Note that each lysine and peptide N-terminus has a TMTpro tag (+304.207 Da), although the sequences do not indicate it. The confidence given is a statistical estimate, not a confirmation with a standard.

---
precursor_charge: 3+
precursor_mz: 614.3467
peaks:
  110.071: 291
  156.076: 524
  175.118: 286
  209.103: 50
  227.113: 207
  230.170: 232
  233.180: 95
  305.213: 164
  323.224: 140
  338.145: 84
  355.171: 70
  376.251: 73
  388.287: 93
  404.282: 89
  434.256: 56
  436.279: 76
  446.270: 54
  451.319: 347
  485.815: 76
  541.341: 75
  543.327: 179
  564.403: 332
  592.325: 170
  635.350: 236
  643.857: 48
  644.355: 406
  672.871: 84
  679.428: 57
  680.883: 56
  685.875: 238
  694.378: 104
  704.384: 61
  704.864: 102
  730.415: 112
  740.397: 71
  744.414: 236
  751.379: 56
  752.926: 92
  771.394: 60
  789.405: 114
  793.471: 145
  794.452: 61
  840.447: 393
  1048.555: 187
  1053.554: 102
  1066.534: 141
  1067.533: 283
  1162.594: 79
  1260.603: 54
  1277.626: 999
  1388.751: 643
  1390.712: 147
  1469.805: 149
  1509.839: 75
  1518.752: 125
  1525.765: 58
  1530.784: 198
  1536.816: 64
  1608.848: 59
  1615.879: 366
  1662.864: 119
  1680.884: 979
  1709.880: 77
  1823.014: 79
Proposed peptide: ERESLENDLK
Estimated probability: 99%
Alternatives: nothing close
Modifications: only the fixed ones; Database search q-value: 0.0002; Source protein: Programmed cell death 6-interacting protein (Pdcd6ip, Q9WU78); Protein positions: 565-574; Precursor neutral mass: 1840.018 Da
Ion assignments: 1277.626 is b8, 451.319 is y1, 564.403 is y2, 1048.555 is b6, 305.213 is tag ion, 1390.712 is b9, 793.471 is y4, 789.405 is b4-NH3, 1162.594 is b7, 704.384 is y9++, 679.428 is y3, 434.256 is b1, 1260.603 is b8-NH3

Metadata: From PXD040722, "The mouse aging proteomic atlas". Sample species: Mus musculus. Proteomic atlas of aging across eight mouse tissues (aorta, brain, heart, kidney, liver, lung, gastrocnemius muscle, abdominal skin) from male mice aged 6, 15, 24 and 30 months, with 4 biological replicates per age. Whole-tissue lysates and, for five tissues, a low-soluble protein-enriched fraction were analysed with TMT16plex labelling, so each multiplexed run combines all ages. Sample details: strain: C57BL/6J; genotype: wild type; mixed in run: ages 6, 15, 24 and 30 months. Proteins were subjected to digestion with trypsin. The spectra were recorded on Orbitrap Fusion Lumos.